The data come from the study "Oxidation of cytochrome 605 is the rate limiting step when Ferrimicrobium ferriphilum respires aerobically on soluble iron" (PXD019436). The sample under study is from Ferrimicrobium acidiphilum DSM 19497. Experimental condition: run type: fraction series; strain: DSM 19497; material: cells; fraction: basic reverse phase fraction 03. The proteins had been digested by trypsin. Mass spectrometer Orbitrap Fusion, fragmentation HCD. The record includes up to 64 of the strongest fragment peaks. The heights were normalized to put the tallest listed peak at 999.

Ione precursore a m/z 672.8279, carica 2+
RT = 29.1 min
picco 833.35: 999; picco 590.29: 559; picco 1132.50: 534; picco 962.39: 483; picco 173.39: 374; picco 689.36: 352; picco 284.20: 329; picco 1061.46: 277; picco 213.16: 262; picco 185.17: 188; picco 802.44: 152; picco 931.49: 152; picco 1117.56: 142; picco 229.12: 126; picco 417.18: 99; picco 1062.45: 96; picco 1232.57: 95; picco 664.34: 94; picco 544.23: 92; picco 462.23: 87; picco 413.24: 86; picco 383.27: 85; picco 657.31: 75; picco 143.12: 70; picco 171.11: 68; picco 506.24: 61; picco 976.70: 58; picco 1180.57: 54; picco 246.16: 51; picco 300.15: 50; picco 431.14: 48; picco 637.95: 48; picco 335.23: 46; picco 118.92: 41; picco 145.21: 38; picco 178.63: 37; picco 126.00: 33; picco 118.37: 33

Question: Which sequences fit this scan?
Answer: {"VLAVEPDDEMAR": "near certain"}

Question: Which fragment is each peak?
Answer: 143.12 = internal AV-CO | 171.11 = internal AV | 185.17 = a2 | 213.16 = b2 | 246.16 = y2 | 284.20 = b3 | 300.15 = internal AVE | 383.27 = b4 | 413.24 = internal LAVE | 417.18 = y7²⁺ | 506.24 = y4 | 833.35 = y7 | 962.39 = y8 | 1061.46 = y9 | 1132.50 = y10
Likely also present: IDGEELVGASEAR, charge 2, m/z 673.33; its peaks: 229.12 = b2 | 462.23 = y4 | 544.23 = b5 | 590.29 = y6 | 689.36 = y7 | 802.44 = y8 | 931.49 = y9 | 1117.56 = y11 | 1232.57 = y12